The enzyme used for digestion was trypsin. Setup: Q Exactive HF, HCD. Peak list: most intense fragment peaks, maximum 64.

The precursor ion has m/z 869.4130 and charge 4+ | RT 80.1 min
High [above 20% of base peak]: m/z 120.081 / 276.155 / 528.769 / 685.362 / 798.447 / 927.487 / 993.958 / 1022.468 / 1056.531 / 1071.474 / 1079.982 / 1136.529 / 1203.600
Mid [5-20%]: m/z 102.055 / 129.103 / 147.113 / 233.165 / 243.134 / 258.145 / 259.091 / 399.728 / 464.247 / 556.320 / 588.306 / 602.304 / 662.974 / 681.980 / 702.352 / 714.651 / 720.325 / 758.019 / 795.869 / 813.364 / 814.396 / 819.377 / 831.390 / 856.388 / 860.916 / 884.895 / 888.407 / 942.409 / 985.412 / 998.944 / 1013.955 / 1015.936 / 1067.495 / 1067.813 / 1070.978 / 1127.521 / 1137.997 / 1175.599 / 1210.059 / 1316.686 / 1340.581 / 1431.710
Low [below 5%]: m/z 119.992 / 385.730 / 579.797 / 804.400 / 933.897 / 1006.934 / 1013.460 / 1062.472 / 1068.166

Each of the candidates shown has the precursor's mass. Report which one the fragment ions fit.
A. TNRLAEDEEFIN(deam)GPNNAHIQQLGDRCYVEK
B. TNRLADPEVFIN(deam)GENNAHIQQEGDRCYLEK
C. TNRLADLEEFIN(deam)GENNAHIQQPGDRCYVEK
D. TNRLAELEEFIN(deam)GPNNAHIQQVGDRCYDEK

D. Matched b and y ions stand at 4 for A, 4 for B, 3 for C and 28 for D.

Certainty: 0.99
Ion assignments: 147.113: y1 +K; 276.155: y2 +E; 985.412: y8; 1340.581: y11 +QQV; 795.869: y13(2+) +HI; 831.390: y14(2+) +A; 888.407: y15(2+) +N; 993.958: y17(2+) +PN; 662.974: y17(3+); 1022.468: y18(2+) +G; 681.980: y18(3+); 1079.982: y19(2+) +N(deam); 720.325: y19(3+); 1136.529: y20(2+) +I; 758.019: y20(3+); 1210.059: y21(2+) +F; 556.320: b5; 685.362: b6 +E; 798.447: b7 +L; 399.728: b7(2+); 927.487: b8 +E; 464.247: b8(2+); 1056.531: b9 +E; 528.769: b9(2+); 1203.600: b10 +F; 602.304: b10(2+); 1316.686: b11 +I; 1431.710: b12 +N(deam); 129.103: y1-H2O; 258.145: y2-H2O; 1013.460: y18-H2O(2+); 1013.955: y18-NH3(2+); 1070.978: y19-H2O(2+); 1071.474: y19-NH3(2+); 1127.521: y20-H2O(2+); 1175.599: a10; 243.134: int EL; 259.091: int EE; 102.055: E immonium; 120.081: F immonium